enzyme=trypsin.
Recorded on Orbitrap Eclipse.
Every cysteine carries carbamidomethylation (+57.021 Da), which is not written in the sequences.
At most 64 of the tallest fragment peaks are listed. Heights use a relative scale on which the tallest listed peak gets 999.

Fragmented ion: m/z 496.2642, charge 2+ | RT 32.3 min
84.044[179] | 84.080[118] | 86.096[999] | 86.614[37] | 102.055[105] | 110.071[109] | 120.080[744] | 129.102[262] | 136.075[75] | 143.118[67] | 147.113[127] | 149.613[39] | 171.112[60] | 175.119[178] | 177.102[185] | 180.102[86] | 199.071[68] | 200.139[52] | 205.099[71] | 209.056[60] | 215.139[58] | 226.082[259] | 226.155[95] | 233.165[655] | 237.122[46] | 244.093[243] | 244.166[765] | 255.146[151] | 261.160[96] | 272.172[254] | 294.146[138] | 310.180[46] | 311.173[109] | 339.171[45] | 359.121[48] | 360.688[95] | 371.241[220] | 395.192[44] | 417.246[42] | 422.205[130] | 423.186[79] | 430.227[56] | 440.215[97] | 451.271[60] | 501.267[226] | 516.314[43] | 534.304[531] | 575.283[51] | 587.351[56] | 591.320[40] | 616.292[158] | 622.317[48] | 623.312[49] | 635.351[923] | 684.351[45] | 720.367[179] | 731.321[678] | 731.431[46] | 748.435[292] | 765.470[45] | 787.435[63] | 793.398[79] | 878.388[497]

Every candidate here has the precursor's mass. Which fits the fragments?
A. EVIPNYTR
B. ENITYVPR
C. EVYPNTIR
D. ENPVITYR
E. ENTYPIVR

Option B, ENITYVPR. b and y ions with a match: 1 for A, 7 for B, 1 for C, 4 for D and 3 for E.

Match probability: 99%
Assignments: y_1 (175.119), y_2 (272.172), y_3 (371.241), y_4 (534.304), y_5 (635.351), y_6 (748.435), b_2 (244.093), y_2-NH3 (255.146), b_2-H2O (226.082), b_4-H2O (440.215), a_1 (102.055), imm E-H2O (84.044), imm L/I (86.096), imm Y (136.075)